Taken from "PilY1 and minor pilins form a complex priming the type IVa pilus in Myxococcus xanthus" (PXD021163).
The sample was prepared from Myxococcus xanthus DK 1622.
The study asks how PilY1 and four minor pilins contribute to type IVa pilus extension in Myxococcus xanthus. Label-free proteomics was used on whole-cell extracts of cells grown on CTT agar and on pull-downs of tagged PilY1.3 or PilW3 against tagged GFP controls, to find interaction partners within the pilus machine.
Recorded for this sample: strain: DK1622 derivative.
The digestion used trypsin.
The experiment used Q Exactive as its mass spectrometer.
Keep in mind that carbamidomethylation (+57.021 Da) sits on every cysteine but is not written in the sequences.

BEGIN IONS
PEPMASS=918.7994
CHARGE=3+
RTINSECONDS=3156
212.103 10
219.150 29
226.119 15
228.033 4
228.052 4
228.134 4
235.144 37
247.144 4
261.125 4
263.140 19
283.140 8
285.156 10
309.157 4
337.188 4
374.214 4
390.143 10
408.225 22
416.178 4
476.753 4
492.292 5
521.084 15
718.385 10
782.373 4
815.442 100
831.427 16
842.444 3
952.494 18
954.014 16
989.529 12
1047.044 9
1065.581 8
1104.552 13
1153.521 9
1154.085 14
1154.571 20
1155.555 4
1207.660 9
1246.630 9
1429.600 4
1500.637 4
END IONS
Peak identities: 815.442 (y(7)), 235.144 (a(2)), 408.225 (y(7)++), 263.140 (b(2)), 952.494 (y(8)), 954.014 (y(17)++), 831.427 (y(23)+++), 1154.085 (y(21)++), 1104.552 (y(20)++), 989.529 (y(18)++), 285.156 (int. VGQ), 718.385 (y(6)), 1246.630 (y(23)++), 1047.044 (y(19)++), 1207.660 (y(11)), 1065.581 (y(9)), 492.292 (y(4)), 476.753 (y(8)++), 228.134 (int. QV)
Peptide: YVGQVDDAPMKETIAALHPPEGFLR (prob. 99%)
Modifications: none
Calculated mass: 2753.3847 Da
Error: -3.0 ppm
Organism: Myxococcus xanthus
Residues the ladder does not order: Y1-V2, G3-Q4, P9-I14, P20-E21, G22-R25